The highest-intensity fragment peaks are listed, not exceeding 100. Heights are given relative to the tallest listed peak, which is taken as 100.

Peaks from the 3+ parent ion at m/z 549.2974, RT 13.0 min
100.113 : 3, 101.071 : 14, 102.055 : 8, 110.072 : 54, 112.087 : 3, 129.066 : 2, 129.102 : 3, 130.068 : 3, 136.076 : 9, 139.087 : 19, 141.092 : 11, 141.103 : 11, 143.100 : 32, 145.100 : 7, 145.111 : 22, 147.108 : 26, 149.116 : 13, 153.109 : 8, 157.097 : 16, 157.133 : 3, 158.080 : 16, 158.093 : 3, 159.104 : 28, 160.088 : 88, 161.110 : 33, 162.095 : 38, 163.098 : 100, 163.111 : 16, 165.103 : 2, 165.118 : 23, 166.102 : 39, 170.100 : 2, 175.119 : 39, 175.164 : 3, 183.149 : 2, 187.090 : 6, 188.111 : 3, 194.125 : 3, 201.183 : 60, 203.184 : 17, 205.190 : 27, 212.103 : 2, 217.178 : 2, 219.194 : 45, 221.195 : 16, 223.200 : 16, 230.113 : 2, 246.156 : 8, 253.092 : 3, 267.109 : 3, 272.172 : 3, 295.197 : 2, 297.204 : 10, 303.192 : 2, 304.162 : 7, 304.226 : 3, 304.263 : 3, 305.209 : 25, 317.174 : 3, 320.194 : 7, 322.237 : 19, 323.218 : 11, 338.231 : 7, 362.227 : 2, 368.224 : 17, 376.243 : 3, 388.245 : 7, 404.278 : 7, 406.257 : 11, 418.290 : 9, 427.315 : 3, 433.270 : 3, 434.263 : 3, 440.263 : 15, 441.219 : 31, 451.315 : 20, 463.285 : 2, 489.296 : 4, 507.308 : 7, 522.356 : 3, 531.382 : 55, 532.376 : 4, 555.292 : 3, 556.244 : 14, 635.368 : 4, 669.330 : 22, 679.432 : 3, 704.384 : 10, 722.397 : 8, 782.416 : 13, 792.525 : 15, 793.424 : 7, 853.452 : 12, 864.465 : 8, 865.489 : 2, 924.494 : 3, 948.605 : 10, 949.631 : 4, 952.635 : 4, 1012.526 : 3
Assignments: 175.119 is y1; 304.162 is y2; 441.219 is y3; 556.244 is y4; 669.330 is y5; 782.416 is y6; 853.452 is y7; 924.494 is y8; 406.257 is b1; 507.308 is b2; 635.368 is b3; 722.397 is b4; 793.424 is b5; 864.465 is b6; 158.093 is y1-NH3; 489.296 is b2-H2O; 704.384 is b4-H2O; 101.071 is Imm-Q; 102.055 is Imm-E; 110.072 is Imm-H; 112.087 is Imm-R-NH3
Proposed sequence: [iTRAQ8plex]-TTQSAAIIDHER
Posterior probability: 99%
Modifications: an iTRAQ 8-plex tag on the N-terminus
Precursor error: -2.1 ppm
Matched intensity: 21%
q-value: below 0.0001
Order not fixed by the main ion series: none

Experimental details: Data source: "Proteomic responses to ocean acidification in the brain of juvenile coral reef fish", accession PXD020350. Species of origin: Acanthochromis polyacanthus. Experimental condition: material: whole brain; time: juvenile, 5 weeks old; extract: protein, tryptic peptides, SCX fractionated; mixed channels: control and elevated CO2 (short-term, long-term, inter-generational) for sensitive and tolerant parental phenotypes. Proteins were subjected to digestion with trypsin. Measured on Q Exactive HF.